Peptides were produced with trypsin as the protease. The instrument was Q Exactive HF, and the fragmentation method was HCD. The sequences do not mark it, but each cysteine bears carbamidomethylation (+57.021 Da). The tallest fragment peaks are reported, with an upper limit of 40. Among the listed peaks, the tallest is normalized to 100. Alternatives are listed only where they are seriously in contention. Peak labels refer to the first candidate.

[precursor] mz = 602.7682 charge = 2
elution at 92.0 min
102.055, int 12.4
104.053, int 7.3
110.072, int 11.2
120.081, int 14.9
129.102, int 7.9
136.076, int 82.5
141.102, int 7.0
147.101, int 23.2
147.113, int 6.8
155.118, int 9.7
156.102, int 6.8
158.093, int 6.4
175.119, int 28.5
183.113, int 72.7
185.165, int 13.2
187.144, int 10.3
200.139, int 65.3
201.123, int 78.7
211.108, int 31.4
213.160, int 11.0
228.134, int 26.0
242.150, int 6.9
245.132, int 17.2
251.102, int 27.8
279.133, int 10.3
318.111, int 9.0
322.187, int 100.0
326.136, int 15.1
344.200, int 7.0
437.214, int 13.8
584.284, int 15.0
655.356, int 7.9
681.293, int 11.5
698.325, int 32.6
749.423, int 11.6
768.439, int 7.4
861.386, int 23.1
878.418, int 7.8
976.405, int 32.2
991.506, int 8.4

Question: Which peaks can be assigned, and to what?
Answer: y2+ 322.19, immonium Y 136.08, a2+ 201.12, y5+ 698.33, b2-H2O+ 211.11, y1+ 175.12, y6+ 861.39, b3-H2O+ 326.14, y4+ 584.28, immonium F 120.08, y3+ 437.21, a1+ 102.06, y5-NH3+ 681.29, y1-NH3+ 158.09

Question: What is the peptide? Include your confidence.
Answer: EVDYNFDFR (prob. 99%)

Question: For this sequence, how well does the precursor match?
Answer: The theoretical m/z is 602.7671, which gives an error of +1.8 ppm.

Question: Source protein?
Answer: Dynein-1-beta heavy chain, flagellar inner arm I1 complex (DHC10, Q9MBF8), residues 3560 to 3568.

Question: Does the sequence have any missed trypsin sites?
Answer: No, none.

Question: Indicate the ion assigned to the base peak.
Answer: It is y2+ at m/z 322.187: the last 2 residues (FR), charge 1+.